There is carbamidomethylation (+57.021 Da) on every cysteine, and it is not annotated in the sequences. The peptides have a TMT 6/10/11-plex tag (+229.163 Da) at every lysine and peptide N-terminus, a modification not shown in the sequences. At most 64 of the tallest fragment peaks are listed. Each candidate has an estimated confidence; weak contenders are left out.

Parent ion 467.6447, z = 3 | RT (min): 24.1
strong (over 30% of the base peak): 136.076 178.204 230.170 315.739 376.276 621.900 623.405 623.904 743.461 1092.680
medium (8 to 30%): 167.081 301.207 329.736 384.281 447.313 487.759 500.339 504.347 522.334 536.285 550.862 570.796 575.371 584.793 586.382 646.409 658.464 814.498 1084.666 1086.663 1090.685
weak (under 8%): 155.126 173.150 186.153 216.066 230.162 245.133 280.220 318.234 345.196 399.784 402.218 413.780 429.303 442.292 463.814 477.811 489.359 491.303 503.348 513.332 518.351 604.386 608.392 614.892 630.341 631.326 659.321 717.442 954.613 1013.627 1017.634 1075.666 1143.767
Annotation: 230.170 is intact tag, 301.207 is b1, 329.736 is b2 2+, 376.276 is y1, 413.780 is b4 2+, 429.303 is y2-H2O, 447.313 is y2, 477.811 is b5 2+, 513.332 is b6 2+, 550.862 is y6 2+, 575.371 is y3, 646.409 is y4, 658.464 is b2, 743.461 is y5, 954.613 is b5
What it could be:
* AKPAQAK	99%
Molecular formula: C55[13C]12H116N13[15N]3O15
Calculated monoisotopic mass: 1399.9120 Da
Matched intensity: 31%
Stretches of unproven order: none

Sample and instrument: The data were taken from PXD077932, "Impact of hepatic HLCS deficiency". The biological source of the sample is Mus musculus. Conditions of this sample: run type: fraction series; material: liver; genotype: Hlcs floxed; time: 24 h fasted; tmt mix: eGFP-injected control and iCre-injected Hlcs liver knockout; fraction: 11. Cleaved with trypsin. MS/MS on Orbitrap Fusion Lumos, fragmentation by HCD.